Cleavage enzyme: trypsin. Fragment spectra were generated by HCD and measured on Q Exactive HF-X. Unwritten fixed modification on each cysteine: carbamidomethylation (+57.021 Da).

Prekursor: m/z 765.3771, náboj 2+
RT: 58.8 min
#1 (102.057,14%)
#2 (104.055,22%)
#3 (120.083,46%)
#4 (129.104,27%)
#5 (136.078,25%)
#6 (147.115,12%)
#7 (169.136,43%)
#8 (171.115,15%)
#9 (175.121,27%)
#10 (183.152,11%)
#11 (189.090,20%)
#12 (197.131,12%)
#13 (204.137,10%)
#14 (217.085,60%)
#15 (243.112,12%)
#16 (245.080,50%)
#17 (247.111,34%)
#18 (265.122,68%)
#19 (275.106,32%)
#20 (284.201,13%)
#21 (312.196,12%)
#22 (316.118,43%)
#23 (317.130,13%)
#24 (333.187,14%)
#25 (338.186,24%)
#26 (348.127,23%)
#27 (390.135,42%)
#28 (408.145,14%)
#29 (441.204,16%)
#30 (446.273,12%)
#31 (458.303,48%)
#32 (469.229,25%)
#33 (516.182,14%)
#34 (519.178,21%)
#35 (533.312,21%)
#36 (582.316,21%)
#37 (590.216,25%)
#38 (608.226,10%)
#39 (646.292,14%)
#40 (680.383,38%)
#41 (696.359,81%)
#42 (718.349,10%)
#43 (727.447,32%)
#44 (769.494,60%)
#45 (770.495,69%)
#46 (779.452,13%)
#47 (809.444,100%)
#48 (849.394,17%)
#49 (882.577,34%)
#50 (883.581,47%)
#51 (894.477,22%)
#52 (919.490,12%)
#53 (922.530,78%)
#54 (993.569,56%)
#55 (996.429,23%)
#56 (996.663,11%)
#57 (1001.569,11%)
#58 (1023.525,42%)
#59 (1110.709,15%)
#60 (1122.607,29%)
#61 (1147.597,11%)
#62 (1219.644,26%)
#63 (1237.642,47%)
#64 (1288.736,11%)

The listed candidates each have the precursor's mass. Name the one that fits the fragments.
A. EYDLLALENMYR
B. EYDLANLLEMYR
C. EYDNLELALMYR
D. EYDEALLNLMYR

Candidate D, EYDEALLNLMYR. Counting the matched b and y ions gives 6 for A, 6 for B, 7 for C and 12 for D.

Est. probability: 99%
Labelled peaks:
- y6, 809.444
- y5, 696.359
- y7, 922.530
- a2, 265.122
- y8, 993.569
- internal-DE, 245.080
- y10, 1237.642
- internal-DEA, 316.118
- b3-H2O, 390.135
- b2-H2O, 275.106
- y9, 1122.607
- y1, 175.121
- y3, 469.229
- imm. Y, 136.078
- b5-H2O, 590.216
- y2, 338.186
- imm. M, 104.055
- b4-H2O, 519.178
- y4, 582.316
- a1, 102.057
- b3, 408.145
- b5, 608.226
Probable co-eluting peptide: SEMANILPLTPLTK (2+, m/z 764.44): y1 147.115, b2 217.085, b3 348.127, y4 458.303, b6 646.292, y7 769.494, y8 882.577